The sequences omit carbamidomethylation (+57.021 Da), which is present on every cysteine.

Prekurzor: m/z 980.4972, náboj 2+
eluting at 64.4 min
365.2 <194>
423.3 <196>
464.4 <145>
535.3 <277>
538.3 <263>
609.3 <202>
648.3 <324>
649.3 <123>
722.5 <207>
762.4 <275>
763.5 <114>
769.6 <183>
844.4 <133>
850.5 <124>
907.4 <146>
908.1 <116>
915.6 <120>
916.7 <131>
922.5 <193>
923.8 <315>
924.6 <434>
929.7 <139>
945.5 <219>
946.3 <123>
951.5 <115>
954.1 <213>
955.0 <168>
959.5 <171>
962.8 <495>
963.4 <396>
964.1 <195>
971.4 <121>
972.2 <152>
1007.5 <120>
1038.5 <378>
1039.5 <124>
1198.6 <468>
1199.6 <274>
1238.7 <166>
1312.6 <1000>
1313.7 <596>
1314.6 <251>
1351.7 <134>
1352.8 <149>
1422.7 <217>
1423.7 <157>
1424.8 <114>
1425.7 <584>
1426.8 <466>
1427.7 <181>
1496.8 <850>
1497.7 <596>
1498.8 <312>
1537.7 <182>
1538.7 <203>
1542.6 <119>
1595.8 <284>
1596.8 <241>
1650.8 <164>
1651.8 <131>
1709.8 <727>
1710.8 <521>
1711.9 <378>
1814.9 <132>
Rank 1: IHNVALNCSTQLADLYK, probability 99%
Formula: C85H138N24O27S
Calculated mass: 1958.9884 Da
Mass error: -4.4 ppm
Share of listed intensity explained: 70%
Bonds covered: 15 of 16
Precursor neutral mass: 1958.980 Da
Explained peaks:
  365.2 b3
  423.3 y3
  464.4 b4
  535.3 b5
  538.3 y4
  609.3 y5
  648.3 b6
  649.3 b6 isotope
  722.5 y6
  762.4 b7
  763.5 b7 isotope
  769.6 b14 2+
  850.5 y7
  922.5 b8
  923.8 y16 2+
  951.5 y8
  971.4 p-H2O 2+
  1038.5 y9
  1039.5 y9 isotope
  1198.6 y10
  1199.6 y10 isotope
  1238.7 b11
  1312.6 y11
  1313.7 y11 isotope
  1351.7 b12
  1422.7 b13
  1423.7 b13 isotope
  1425.7 y12
  1426.8 y12 isotope
  1496.8 y13
  1497.7 y13 isotope
  1537.7 b14
  1538.7 b14 isotope
  1595.8 y14
  1596.8 y14 isotope
  1650.8 b15
  1651.8 b15 isotope
  1709.8 y15
  1710.8 y15 isotope

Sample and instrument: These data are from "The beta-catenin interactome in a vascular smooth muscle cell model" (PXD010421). Source species: Rattus norvegicus. Experimental condition: strain: A10 (ATCC CRL-1476); material: aortic vascular smooth muscle cells; medium: high glucose DMEM with 10% fetal bovine serum; treatment: rabbit serum control pull-down; extract: immunoprecipitate eluate. The digestion used trypsin. Instrument: LTQ Orbitrap Elite, CID. Fragment masses are of low resolution, good to about 0.5 m/z.